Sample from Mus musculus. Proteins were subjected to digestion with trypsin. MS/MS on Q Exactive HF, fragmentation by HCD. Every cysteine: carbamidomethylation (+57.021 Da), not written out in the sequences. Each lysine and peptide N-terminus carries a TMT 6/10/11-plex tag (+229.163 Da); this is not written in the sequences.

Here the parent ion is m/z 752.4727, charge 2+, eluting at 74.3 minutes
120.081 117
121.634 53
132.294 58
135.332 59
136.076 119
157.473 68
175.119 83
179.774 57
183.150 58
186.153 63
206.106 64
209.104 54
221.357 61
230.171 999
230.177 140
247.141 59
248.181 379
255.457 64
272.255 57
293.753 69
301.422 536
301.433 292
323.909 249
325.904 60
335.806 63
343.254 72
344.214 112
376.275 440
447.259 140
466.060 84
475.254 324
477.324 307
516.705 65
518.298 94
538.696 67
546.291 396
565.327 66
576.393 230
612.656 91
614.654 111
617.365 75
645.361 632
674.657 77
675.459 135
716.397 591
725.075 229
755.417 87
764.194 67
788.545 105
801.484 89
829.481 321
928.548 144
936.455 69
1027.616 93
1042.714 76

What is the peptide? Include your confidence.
{"GGMAVALVVTK": "near certain"}

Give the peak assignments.
230.171 whole tag, 344.214 b2, 376.275 y1, 447.259 a3, 475.254 b3, 477.324 y2, 518.298 a4, 546.291 b4, 576.393 y3, 617.365 a5, 645.361 b5, 675.459 y4, 716.397 b6, 788.545 y5, 801.484 a7, 829.481 b7, 928.548 b8, 1027.616 b9

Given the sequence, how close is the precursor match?
By calculation the m/z is 752.4703, which means an error of +3.2 ppm.

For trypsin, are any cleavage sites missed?
No missed sites.

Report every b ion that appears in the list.
b2, b3, b4, b5, b6, b7, b8 and b9.

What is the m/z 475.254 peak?
m/z 475.254 is identified as b3, representing the first 3 residues (GGM), charge 1+.